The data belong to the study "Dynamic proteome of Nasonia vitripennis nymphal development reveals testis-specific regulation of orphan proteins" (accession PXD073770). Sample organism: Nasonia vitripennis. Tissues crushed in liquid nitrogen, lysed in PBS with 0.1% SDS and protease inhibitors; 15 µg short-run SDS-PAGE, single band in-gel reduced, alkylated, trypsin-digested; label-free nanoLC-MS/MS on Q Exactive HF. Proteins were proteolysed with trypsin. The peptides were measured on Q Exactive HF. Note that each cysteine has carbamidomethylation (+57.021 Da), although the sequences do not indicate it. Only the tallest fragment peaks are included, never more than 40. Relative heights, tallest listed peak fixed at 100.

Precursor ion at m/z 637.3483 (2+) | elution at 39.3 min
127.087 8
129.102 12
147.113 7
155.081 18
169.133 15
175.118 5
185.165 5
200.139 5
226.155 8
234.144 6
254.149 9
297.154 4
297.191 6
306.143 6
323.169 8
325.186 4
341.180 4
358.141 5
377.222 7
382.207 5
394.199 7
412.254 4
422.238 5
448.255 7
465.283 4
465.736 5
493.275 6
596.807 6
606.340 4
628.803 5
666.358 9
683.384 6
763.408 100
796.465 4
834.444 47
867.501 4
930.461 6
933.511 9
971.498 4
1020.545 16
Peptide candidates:
1. GPVSVAPPPEAPR | very strong, 99%
Mods: none | Chemical formula: C57H92N16O17 | Theoretical neutral mass: 1272.6826 Da | Mass error: -0.5 ppm | Share of listed intensity explained: 63% | Precursor neutral mass: 1272.682 Da
Explained peaks:
175.12: y1
666.36: y6
763.41: y7
382.21: y7++
834.44: y8
933.51: y9
1020.55: y10
155.08: b2
254.15: b3
341.18: b4
323.17: b4-H2O
422.24: b5-H2O
493.28: b6-H2O
127.09: a2
226.16: a3
Likely interfering peptide: NIRDALLANPADRENTK (3+, m/z 637.67): y1 147.11, b6 683.38, b7 796.47, b8 867.50, y8 930.46